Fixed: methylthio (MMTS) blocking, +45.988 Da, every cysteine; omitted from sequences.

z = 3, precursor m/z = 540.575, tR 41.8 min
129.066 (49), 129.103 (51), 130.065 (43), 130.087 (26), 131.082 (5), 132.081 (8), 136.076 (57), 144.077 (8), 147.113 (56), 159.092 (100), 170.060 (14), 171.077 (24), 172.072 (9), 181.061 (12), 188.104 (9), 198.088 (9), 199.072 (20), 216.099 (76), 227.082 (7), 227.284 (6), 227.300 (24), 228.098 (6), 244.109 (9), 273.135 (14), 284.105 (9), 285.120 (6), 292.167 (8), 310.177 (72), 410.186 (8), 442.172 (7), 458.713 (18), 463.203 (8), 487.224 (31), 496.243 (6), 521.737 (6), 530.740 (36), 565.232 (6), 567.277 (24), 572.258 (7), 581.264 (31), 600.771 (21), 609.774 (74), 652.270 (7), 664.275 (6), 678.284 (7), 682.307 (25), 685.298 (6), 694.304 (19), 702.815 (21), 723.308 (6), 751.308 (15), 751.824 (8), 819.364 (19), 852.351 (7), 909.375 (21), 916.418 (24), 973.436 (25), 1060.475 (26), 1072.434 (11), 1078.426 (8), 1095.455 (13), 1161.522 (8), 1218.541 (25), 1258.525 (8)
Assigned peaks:
147.113  y1
310.177  y2
496.243  y4
567.277  y5
682.307  y6
819.364  y7
410.186  y7 2+
916.418  y8
458.713  y8 2+
973.436  y9
487.224  y9 2+
1060.475  y10
530.740  y10 2+
1161.522  y11
581.264  y11 2+
1218.541  y12
609.774  y12 2+
702.815  y13 2+
216.099  b2
129.103  y1-H2O
130.087  y1-NH3
292.167  y2-H2O
521.737  y10-H2O 2+
572.258  y11-H2O 2+
600.771  y12-H2O 2+
694.304  y13-NH3 2+
198.088  b2-H2O
199.072  b2-NH3
442.172  b4-NH3
188.104  a2
129.066  internal-AG
244.109  internal-WG
136.076  Imm-Y
159.092  Imm-W
Peptide: TNWGTSGPHDAGEYK (confident)
Mods: none
Monoisotopic mass: 1618.7012 Da
Intensity explained: 75%

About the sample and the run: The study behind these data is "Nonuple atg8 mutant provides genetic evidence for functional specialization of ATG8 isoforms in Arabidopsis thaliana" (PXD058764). Taxonomy: Arabidopsis thaliana. Experimental condition: strain: Col-0; material: seedlings, 7-day-old; extract: streptavidin pull-down of biotinylated proteins, on-bead trypsin digest. Enzyme used for proteolysis: trypsin. The peptide ions were fragmented by HCD; the mass spectrometer was Orbitrap Exploris 480.